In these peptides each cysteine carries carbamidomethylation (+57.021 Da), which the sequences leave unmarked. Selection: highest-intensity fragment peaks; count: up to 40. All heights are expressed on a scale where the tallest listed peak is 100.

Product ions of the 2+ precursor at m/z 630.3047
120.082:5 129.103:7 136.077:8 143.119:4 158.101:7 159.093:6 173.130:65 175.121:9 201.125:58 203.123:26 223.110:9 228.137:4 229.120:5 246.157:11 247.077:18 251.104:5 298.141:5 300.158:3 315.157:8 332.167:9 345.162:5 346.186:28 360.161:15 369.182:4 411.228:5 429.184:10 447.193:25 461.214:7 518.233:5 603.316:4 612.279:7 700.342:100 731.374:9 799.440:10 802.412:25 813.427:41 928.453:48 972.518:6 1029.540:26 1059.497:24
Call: SLMDIAPADNGR
Confidence in the match: 99%
Formula: C51H86N16O19S
Theoretical neutral mass: 1258.5976 Da
Bonds covered: 8 of 11
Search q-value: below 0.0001
Source protein: DNA topoisomerase 2 (LOC113498195, A0A7E5W079)
Species: Trichoplusia ni
Peak identities: 175.121 is y1 +R, 346.186 is y3 +NG, 461.214 is y4 +D, 315.157 is y6++ +PA, 700.342 is y7 +A, 813.427 is y8 +I, 928.453 is y9 +D, 1059.497 is y10 +M, 201.125 is b2 +SL, 332.167 is b3 +M, 447.193 is b4 +D, 612.279 is y6-NH3, 429.184 is b4-H2O, 173.130 is a2, 229.120 is int(DI), 247.077 is int(MD), 300.158 is int(DIA), 360.161 is int(LMD)

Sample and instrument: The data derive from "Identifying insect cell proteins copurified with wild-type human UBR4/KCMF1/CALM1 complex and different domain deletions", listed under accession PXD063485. The sample was sourced from Trichoplusia ni. Conditions of this sample: strain: High Five cells; material: purified recombinant human UBR4/KCMF1/CALM1 complex with copurified insect proteins; extract: HisTrap affinity and size-exclusion purification. Digest: trypsin. Mass spectrometer: Orbitrap Exploris 480. Fragmentation method: HCD.